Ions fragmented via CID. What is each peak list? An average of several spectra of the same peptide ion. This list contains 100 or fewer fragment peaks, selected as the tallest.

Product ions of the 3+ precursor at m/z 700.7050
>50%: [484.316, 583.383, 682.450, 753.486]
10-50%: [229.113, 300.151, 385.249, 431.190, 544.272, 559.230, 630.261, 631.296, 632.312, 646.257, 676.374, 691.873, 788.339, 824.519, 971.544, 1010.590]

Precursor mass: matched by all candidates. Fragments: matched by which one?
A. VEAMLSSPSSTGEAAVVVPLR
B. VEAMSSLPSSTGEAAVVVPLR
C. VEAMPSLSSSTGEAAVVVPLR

Option A, VEAMLSSPSSTGEAAVVVPLR.

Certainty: very high
Peak labels:
385.249	y3
484.316	y4
583.383	y5
682.450	y6
753.486	y7
824.519	y8
1010.590	y10
691.873	y14^2+
229.113	b2
300.151	b3
431.190	b4
544.272	b5
631.296	b6
559.230	internal PSSTGE